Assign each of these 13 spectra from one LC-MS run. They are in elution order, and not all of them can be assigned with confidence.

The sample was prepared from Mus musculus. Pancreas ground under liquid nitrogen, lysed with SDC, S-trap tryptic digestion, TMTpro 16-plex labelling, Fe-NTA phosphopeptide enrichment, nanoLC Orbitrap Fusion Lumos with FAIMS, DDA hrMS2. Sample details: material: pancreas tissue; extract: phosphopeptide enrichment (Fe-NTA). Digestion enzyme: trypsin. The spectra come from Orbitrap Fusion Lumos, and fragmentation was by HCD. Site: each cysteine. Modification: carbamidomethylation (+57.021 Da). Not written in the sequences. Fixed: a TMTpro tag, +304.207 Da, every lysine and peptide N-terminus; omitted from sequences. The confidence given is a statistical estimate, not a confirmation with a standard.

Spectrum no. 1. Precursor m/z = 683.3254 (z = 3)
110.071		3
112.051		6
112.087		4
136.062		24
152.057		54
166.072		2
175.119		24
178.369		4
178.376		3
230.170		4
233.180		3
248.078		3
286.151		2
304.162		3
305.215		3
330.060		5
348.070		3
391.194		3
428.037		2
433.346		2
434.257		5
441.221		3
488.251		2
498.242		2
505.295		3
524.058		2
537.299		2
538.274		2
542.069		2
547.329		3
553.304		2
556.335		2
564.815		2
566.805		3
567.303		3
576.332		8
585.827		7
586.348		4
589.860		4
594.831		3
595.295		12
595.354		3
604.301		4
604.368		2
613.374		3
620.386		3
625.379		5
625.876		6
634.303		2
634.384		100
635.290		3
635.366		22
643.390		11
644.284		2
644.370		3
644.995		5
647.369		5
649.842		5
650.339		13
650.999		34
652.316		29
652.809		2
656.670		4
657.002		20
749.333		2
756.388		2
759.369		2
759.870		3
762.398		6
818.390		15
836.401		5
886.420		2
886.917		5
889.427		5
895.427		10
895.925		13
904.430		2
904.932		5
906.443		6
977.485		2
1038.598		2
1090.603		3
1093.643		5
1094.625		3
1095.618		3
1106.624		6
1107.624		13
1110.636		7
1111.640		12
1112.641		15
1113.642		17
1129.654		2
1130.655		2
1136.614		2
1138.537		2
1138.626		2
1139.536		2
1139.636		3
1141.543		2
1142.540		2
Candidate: EAAANTNRPS(+79.97)PGGHER
Reliability: 95%
Monoisotopic mass: 2046.9557 Da | Mass error: -0.7 ppm
Peak labels:
- y6, 652.32
- y1, 175.12
- y8-H3PO4, 818.39
- y11-H3PO4++, 595.30
- b3, 576.33
- b4, 647.37
- b1, 434.26
- b10-H3PO4++, 649.84
- immonium R-NH3, 112.09
- b8++ isotope, 567.30
- b8++, 566.81
- b2, 505.30
- intact tag, 305.22
- y2, 304.16
- y6-NH3, 635.29
- immonium H, 110.07
- y3, 441.22
- y6-H2O, 634.30
- y4, 498.24
- y11++, 644.28
- y2-H2O, 286.15

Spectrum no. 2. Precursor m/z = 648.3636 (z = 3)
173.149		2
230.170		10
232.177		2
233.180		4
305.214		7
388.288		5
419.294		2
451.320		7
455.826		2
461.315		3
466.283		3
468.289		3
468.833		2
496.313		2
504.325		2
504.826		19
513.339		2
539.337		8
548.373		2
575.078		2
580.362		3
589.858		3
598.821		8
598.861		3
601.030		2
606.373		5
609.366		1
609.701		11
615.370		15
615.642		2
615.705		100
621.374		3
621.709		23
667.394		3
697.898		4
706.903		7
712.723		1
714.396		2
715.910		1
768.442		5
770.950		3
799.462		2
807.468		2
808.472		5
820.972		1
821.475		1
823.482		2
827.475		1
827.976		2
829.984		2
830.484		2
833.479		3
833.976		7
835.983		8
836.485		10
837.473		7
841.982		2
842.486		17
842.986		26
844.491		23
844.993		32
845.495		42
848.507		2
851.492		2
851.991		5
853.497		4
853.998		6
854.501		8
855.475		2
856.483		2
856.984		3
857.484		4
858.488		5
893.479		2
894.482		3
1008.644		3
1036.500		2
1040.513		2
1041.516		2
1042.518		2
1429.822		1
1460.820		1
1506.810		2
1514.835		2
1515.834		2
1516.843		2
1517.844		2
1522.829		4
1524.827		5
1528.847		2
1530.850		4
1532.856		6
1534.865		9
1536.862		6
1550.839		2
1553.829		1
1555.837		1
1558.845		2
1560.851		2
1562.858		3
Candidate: RKDS(+79.97)TSEK
Reliability: 98%
Monoisotopic mass: 1942.0706 Da | Mass error: -0.9 ppm
Peak labels:
- parent-H3PO4+++, 615.71
- b3++, 504.83
- b4-H3PO4++, 539.34
- intact tag, 305.21
- y1, 451.32
- y4, 768.44
- b7-H3PO4++, 697.90
- b3, 1008.64
- b5-H3PO4++, 589.86
- y3, 667.39
- b1, 461.32
- y2, 580.36
- b3-NH3++, 496.31

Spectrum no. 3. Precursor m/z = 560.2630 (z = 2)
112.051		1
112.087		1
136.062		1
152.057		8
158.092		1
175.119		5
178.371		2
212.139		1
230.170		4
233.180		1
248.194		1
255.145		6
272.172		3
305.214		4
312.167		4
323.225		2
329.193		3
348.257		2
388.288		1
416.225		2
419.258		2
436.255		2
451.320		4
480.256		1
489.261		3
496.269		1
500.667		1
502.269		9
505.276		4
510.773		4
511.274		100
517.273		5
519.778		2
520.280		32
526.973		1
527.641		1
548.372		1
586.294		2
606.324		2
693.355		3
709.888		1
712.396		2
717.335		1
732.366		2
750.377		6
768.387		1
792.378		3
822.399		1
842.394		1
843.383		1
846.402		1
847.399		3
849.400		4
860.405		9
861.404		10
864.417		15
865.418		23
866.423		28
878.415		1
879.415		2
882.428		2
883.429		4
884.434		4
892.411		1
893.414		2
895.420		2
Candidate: MS(+79.97)TSGPR
Reliability: 98%
Monoisotopic mass: 1118.5116 Da | Mass error: -0.1 ppm | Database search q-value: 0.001
Peak labels:
- parent-H3PO4++, 511.27
- y2-NH3, 255.15
- b5-H3PO4, 750.38
- y5, 517.27
- y1, 175.12
- b2-H3PO4, 505.28
- intact tag, 305.21
- y3-NH3, 312.17
- y3, 329.19
- y2, 272.17
- b4-H3PO4, 693.36
- y4, 416.23
- b1, 436.26
- b3-H3PO4, 606.32
- y6-H3PO4, 586.29
- y1-NH3, 158.09
- immonium R-NH3, 112.09

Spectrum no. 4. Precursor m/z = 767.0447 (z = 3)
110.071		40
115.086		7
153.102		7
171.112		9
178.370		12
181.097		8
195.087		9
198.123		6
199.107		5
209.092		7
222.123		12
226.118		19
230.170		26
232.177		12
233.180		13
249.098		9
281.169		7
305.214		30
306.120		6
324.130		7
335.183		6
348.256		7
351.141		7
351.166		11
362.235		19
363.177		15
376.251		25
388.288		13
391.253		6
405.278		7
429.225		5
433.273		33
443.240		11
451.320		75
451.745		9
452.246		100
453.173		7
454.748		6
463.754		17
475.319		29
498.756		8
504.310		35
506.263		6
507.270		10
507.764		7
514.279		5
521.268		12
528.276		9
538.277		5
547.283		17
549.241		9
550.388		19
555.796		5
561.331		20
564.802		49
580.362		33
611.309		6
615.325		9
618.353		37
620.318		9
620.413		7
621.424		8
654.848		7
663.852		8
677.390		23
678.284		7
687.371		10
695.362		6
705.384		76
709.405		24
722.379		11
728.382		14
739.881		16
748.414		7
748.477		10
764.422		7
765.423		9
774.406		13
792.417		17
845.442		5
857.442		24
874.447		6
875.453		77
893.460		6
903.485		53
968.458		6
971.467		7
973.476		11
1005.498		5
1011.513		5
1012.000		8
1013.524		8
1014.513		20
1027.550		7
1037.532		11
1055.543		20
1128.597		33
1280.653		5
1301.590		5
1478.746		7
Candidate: GAAGGSST(+79.97)PTPQHGEEK
Reliability: 65%
Other contenders: GAAGGSSTPT(+79.97)PQHGEEK, probability 30%
Peak labels (best match):
- y5++, 452.25
- b8-H3PO4, 875.45
- b6, 705.38
- y1, 451.32
- y5, 903.49
- y7++, 564.80
- immonium H, 110.07
- b5, 618.35
- b3, 504.31
- b2, 433.27
- y7, 1128.60
- y2, 580.36
- intact tag, 305.21
- y3, 709.41
- a6, 677.39
- b4, 561.33
- y6-NH3, 1014.51
- PQ internal, 226.12
- b1, 362.24
- b7, 792.42
- PQH internal, 363.18
- b7-H2O, 774.41
- y5-H2O++, 443.24
- y6-H2O++, 507.27
- b6-H2O, 687.37
- y8++, 615.33
- PT-CO internal, 171.11
- PQHGE internal, 549.24
- HG internal, 195.09
- y6-H2O, 1013.52
- y9++, 663.85
- PT-H2O internal, 181.10
- y4-H2O, 748.41
- y9-H2O++, 654.85
- a2, 405.28
- a7, 764.42
- PQHGEE internal, 678.28
- HGE internal, 324.13
- y6-NH3++, 507.76
- HGEE internal, 453.17
- PQ-CO internal, 198.12
- HGE-H2O internal, 306.12
- PT internal, 199.11
- y7-H2O++, 555.80

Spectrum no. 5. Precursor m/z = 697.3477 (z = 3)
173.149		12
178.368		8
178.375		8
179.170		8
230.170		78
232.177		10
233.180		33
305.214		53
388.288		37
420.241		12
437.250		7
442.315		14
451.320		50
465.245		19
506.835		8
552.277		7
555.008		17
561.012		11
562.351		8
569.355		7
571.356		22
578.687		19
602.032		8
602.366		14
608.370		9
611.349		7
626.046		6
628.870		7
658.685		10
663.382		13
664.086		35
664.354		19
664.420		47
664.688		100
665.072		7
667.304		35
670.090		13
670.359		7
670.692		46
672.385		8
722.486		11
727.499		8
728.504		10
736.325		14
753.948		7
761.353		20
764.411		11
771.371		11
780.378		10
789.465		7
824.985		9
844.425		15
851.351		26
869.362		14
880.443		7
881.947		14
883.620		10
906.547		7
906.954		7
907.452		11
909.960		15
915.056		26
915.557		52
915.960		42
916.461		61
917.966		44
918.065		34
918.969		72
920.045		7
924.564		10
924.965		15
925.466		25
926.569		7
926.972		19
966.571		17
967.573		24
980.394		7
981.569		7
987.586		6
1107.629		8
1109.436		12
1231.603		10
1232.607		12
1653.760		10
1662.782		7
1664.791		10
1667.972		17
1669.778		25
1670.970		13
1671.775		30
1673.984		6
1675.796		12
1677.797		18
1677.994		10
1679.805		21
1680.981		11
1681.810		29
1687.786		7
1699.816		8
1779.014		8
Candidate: CSDS(+79.97)DEEKK
Reliability: 99%
Monoisotopic mass: 2089.0220 Da | Mass error: -0.4 ppm | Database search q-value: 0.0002
Peak labels:
- parent-H3PO4+++, 664.69
- intact tag, 305.21
- y1, 451.32
- b3, 667.30
- b5-H3PO4, 851.35
- y4++, 571.36
- b1, 465.25
- b4-H3PO4, 736.33
- y2++, 442.32
- y6-H3PO4++, 663.38
- b7-H3PO4, 1109.44
- y8-H3PO4++, 764.41
- b8-H3PO4++, 771.37
- y2, 883.62
- y4-H2O++, 562.35
- y3++, 506.84
- a1, 437.25
- b2, 552.28
- b6-H3PO4, 980.39
- y5++, 628.87

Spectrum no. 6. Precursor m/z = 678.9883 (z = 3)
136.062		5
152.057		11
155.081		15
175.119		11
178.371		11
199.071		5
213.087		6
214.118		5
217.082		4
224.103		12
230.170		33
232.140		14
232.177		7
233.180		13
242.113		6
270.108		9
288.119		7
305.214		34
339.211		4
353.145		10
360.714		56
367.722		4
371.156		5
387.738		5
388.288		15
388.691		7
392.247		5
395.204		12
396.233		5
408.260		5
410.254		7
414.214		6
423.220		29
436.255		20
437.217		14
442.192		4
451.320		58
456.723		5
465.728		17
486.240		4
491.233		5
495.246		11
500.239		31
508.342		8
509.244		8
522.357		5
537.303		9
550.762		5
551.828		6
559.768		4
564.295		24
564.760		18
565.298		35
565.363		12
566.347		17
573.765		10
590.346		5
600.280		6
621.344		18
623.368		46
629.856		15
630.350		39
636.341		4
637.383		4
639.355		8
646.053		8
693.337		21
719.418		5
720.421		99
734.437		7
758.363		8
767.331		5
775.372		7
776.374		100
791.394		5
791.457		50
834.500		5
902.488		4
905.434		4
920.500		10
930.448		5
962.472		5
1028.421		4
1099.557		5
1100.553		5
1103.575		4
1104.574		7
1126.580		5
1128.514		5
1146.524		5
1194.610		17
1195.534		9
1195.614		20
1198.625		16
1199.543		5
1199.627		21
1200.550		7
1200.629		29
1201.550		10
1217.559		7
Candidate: SGDET(+79.97)PGSEAPGDK
Reliability: 99%
Monoisotopic mass: 2033.9440 Da | Mass error: -0.5 ppm | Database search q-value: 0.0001
Peak labels:
- b5-H3PO4, 776.37
- y4, 720.42
- y1, 451.32
- y4++, 360.71
- y5, 791.46
- y3, 623.37
- intact tag, 305.21
- b3, 564.30
- b4, 693.34
- y2, 566.35
- PGS-H2O internal, 224.10
- y6, 920.50
- PGD internal, 270.11
- b10-H3PO4, 1217.56
- SEA internal, 288.12
- PGS internal, 242.11
- PGSE internal, 371.16
- y5++, 396.23
- b9-H3PO4, 1146.52
- b7-H3PO4, 930.45
- b1, 392.25
- b7, 1028.42
- PGSEA internal, 442.19
- y6-H2O, 902.49

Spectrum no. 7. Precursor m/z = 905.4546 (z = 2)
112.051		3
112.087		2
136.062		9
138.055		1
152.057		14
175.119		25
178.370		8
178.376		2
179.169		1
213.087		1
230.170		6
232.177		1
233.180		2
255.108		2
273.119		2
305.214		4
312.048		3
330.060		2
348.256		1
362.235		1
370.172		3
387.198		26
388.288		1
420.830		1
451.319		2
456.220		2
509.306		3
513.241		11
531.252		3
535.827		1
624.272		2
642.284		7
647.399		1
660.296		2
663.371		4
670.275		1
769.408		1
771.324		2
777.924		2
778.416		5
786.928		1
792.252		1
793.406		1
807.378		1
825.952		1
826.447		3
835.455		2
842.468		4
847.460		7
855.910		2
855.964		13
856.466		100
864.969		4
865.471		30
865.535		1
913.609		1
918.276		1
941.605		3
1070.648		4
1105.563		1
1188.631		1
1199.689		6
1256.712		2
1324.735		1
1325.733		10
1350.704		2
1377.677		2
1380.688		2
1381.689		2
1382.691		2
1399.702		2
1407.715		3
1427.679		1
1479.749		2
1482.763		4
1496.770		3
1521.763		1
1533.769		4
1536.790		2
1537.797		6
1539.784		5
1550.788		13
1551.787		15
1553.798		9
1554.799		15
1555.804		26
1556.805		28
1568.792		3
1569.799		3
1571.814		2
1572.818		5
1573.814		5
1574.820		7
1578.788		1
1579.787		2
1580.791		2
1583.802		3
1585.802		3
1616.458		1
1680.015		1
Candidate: GFKEEGS(+79.97)PDR
Reliability: 99%
Monoisotopic mass: 1808.8955 Da | Mass error: -0.5 ppm | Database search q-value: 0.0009
Peak labels:
- parent-H3PO4++, 856.47
- y3, 387.20
- y1, 175.12
- y5-H3PO4, 513.24
- b7-H3PO4, 1325.73
- y6-H3PO4, 642.28
- b5, 1199.69
- b4, 1070.65
- b7-H3PO4++, 663.37
- intact tag, 305.21
- b2, 509.31
- b3, 941.61
- y3-NH3, 370.17
- y2-NH3, 273.12
- immonium R-NH3, 112.09
- y4-H3PO4, 456.22
- y9-H3PO4, 1350.70
- y7-H3PO4, 771.32
- b6, 1256.71
- a3, 913.61
- b1, 362.24
- b9-H3PO4++, 769.41

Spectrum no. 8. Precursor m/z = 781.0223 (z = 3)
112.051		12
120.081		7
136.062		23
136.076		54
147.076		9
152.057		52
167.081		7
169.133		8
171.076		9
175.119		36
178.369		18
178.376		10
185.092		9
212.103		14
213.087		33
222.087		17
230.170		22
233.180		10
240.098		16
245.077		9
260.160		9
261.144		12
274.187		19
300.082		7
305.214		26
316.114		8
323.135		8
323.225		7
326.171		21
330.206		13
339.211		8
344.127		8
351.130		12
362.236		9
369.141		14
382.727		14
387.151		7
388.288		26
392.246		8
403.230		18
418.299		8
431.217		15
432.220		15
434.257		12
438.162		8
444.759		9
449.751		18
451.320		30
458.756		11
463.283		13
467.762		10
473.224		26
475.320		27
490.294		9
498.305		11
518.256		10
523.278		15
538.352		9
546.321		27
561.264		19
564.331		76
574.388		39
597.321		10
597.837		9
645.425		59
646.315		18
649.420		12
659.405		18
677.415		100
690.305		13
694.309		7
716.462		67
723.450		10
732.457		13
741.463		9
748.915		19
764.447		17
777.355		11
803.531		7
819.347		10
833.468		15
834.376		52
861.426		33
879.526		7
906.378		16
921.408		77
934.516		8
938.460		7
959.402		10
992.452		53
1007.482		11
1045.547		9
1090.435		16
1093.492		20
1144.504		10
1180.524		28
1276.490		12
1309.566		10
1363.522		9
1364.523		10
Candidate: SATLSS(+79.97)TESTASGMQDEVR
Reliability: 80%
Other contenders: SATLSST(+79.97)ESTASGMQDEVR, probability 20%
Peak labels (best match):
- b4, 677.42
- y8, 921.41
- b3, 564.33
- y9, 992.45
- y7, 834.38
- y1, 175.12
- y11, 1180.52
- b3-H2O, 546.32
- intact tag, 305.21
- y10, 1093.49
- y2, 274.19
- b4-H2O, 659.41
- y5, 646.32
- y3, 403.23
- b5, 764.45
- b6-H3PO4, 833.47
- b2, 463.28
- a4, 649.42
- y6, 777.36
- y12, 1309.57
- y4, 518.26
- b7-H3PO4, 934.52
- b1, 392.25

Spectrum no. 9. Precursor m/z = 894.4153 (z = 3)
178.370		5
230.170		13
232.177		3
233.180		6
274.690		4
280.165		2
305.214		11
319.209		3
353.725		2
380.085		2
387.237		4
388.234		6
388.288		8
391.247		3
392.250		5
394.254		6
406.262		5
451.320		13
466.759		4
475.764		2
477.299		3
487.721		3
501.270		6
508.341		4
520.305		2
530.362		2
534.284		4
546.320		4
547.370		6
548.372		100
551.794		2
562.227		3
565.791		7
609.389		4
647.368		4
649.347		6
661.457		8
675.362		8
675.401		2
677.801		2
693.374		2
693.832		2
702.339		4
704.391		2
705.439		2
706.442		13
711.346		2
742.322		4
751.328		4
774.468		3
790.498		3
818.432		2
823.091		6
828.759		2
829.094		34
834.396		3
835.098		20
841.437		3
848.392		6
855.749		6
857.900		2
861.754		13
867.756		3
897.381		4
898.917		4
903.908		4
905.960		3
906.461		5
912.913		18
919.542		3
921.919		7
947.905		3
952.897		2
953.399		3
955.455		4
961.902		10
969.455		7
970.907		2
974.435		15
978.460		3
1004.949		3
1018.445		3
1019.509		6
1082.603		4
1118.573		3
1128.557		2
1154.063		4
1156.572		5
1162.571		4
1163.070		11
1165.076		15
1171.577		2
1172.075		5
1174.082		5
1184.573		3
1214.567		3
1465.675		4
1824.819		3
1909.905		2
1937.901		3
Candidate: TAS(+79.97)ETRSEGS(+79.97)EYEEIPK
Reliability: 25%
Other contenders: TAS(+79.97)ETRS(+79.97)EGSEYEEIPK, probability 25%; TASETRS(+79.97)EGS(+79.97)EYEEIPK, probability 15%; TASET(+79.97)RSEGS(+79.97)EYEEIPK, probability 10%; something else, probability 25%
Peak labels (best match):
- y2, 548.37
- parent-H3PO4+++, 861.75
- y1, 451.32
- intact tag, 305.21
- b14-H3PO4++, 961.90
- b4-H3PO4, 675.36
- y3, 661.46
- b1, 406.26
- y13-H3PO4++ isotope, 906.46
- b3-H3PO4, 546.32
- b13-H3PO4++, 897.38
- y6, 1082.60
- y4-NH3++, 387.24
- y2++, 274.69
- b6-H3PO4++, 466.76
- b11-H3PO4++, 751.33
- y5, 919.54
- y4, 790.50
- b2, 477.30
- y13-H3PO4++, 905.96
- b15-H3PO4++, 1018.45
- y2-H2O, 530.36

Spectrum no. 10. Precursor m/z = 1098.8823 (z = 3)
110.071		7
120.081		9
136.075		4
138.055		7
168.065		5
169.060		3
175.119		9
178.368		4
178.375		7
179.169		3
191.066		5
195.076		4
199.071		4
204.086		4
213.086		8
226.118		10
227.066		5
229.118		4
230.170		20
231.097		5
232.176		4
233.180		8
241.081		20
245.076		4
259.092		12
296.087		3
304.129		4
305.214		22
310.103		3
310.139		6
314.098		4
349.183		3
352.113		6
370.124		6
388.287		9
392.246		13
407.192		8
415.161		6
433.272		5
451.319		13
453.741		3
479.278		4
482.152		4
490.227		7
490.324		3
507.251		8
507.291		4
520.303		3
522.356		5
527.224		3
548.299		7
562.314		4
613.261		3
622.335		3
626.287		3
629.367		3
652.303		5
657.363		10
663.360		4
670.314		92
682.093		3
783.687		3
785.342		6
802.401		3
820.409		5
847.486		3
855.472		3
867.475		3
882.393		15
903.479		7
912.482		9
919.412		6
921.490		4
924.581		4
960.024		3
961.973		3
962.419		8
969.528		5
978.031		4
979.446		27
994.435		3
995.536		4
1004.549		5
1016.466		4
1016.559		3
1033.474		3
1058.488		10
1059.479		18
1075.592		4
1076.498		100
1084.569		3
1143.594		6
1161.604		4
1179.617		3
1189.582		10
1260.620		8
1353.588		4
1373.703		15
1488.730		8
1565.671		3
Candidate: SSS(+79.97)TGNLLDKDDLALPPPDYGTSSR
Reliability: 80%
Other contenders: SSST(+79.97)GNLLDKDDLALPPPDYGTSSR, probability 15%
Peak labels (best match):
- y10, 1076.50
- y6, 670.31
- y9, 979.45
- intact tag, 305.21
- y10-NH3, 1059.48
- y13, 1373.70
- y8, 882.39
- b1, 392.25
- y10-H2O, 1058.49
- y11, 1189.58
- b12-H3PO4++, 912.48
- y1, 175.12
- y9-NH3, 962.42
- y12, 1260.62
- PD internal, 213.09
- PPPD internal, 407.19
- y5, 507.25
- y14, 1488.73
- y9++, 490.23
- b3-H3PO4, 548.30
- PPD internal, 310.14
- y7, 785.34
- y6-H2O, 652.30
- b6-H3PO4, 820.41
- b14-H3PO4++, 1004.55
- immonium Y, 136.08
- b2, 479.28
- b9-H3PO4, 1161.60
- LD internal, 229.12
- DKD internal, 663.36
- y3, 349.18

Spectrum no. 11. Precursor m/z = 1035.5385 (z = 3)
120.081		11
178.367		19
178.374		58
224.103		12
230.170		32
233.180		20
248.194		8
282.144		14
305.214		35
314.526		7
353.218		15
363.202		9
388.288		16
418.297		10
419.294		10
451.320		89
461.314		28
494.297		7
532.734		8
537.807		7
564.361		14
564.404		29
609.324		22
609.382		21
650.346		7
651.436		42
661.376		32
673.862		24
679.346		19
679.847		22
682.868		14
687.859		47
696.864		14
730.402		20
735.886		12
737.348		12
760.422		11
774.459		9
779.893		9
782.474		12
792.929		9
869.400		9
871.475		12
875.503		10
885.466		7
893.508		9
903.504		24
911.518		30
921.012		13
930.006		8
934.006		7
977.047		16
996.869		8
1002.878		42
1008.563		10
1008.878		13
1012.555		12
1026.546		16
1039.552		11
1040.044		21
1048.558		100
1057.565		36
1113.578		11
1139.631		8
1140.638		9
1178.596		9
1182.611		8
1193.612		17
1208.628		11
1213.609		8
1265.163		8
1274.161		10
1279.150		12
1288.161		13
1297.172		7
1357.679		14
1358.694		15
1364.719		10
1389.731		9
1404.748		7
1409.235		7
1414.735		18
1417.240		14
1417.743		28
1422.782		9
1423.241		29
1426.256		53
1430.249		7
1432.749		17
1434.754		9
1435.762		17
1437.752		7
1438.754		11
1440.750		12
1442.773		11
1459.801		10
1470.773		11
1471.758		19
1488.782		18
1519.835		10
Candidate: RMS(+79.97)LEGREELPPSVLDEMSLK
Reliability: 99%
Monoisotopic mass: 3103.5944 Da | Mass error: -0.2 ppm | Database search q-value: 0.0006
Peak labels:
- b16-H3PO4++, 1048.56
- y1, 451.32
- b9-H3PO4++, 687.86
- y3, 651.44
- parent-H3PO4+++, 1002.88
- intact tag, 305.21
- b3-H3PO4, 661.38
- y5, 911.52
- y2, 564.40
- b1, 461.31
- b5-H3PO4, 903.50
- PPSVLD internal, 609.32
- y6, 1026.55
- PPS internal, 282.14
- a2, 564.36
- y4, 782.47
- y11++, 760.42
- y11, 1519.84
- b18-H3PO4++, 1178.60
- y10, 1422.78
- b4-H3PO4, 774.46
- y5-H2O, 893.51
- y7 isotope, 1140.64
- b11-H3PO4++, 792.93
- y7, 1139.63
- PPSVL internal, 494.30

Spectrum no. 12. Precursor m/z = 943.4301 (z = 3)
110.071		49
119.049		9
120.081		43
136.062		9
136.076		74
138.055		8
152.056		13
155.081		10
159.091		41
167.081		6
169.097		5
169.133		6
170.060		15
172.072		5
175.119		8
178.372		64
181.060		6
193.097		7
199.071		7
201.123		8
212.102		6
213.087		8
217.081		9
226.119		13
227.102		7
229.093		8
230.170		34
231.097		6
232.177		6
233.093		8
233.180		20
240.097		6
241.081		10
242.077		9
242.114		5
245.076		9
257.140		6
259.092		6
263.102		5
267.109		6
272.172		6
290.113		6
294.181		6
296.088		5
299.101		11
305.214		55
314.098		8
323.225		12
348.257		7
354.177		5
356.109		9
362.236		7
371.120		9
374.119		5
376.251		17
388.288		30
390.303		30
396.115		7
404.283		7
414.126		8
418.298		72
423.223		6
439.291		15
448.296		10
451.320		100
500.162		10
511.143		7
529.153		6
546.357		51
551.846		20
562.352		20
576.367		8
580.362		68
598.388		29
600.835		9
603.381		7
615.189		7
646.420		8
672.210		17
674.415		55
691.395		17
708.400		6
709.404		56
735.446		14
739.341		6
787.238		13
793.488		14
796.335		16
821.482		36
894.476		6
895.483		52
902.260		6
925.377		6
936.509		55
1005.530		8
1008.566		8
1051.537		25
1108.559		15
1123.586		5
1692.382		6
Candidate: IQQFDDGGS(+79.97)DEEDIWEEK
Reliability: 99%
Monoisotopic mass: 2827.2723 Da | Mass error: -1.3 ppm | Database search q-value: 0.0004
Peak labels:
- y1, 451.32
- b1, 418.30
- y2, 580.36
- y3, 709.40
- b3, 674.42
- b5, 936.51
- intact tag, 305.21
- y4, 895.48
- b2, 546.36
- immonium F, 120.08
- immonium W, 159.09
- b4, 821.48
- a1, 390.30
- b6, 1051.54
- y2-H2O, 562.35
- y3-H2O, 691.40
- b7, 1108.56
- a4, 793.49
- EE-H2O internal, 241.08
- DE internal, 245.08
- DEE-H2O internal, 356.11
- DE-CO internal, 217.08
- y5, 1008.57
- a3, 646.42
- EE internal, 259.09
- EE-CO internal, 231.10
- DEE internal, 374.12
- y6, 1123.59
- FD internal, 263.10

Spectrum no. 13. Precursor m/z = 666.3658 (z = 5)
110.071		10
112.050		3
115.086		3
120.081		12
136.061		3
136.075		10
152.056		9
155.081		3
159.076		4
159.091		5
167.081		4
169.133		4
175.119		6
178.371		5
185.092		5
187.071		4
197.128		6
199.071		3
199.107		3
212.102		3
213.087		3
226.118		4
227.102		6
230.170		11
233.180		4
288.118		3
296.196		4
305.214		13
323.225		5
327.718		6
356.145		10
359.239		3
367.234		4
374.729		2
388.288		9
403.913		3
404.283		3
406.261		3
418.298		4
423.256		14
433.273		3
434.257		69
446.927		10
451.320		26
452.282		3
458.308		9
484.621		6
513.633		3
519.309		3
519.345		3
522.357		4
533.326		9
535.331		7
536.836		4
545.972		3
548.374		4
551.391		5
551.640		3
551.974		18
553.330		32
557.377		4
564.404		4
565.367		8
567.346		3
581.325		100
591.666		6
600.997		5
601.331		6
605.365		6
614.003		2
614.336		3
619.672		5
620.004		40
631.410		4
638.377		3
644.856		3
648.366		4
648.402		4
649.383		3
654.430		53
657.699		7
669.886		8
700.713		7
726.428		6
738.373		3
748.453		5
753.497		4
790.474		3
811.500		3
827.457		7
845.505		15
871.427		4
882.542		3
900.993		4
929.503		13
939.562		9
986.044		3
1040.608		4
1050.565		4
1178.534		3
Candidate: KTFSHELSDFGLESTTGEVPVVAIR
Reliability: 98%
Monoisotopic mass: 3326.8008 Da | Mass error: -2.4 ppm | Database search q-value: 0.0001
Peak labels:
- y6, 654.43
- b11+++, 620.00
- b9+++, 551.97
- intact tag, 305.21
- b11++, 929.50
- immonium F, 120.08
- b6+++, 446.93
- immonium H, 110.07
- y9, 939.56
- y4, 458.31
- b6++, 669.89
- b13+++, 700.71
- b9++, 827.46
- b12+++, 657.70
- b7+++, 484.62
- y6++, 327.72
- b10+++ isotope, 601.33
- y1, 175.12
- b7++, 726.43
- b5++, 605.37
- b10+++, 601.00
- b4++, 536.84
- y7, 753.50
- VPV internal, 296.20
- b13++, 1050.57
- y5, 557.38
- b10++, 900.99
- y10, 1040.61
- PVVA internal, 367.23
- b12++, 986.04
- b8+++, 513.63
- b5+++, 403.91
- y8, 882.54
- y3, 359.24
- TGE internal, 288.12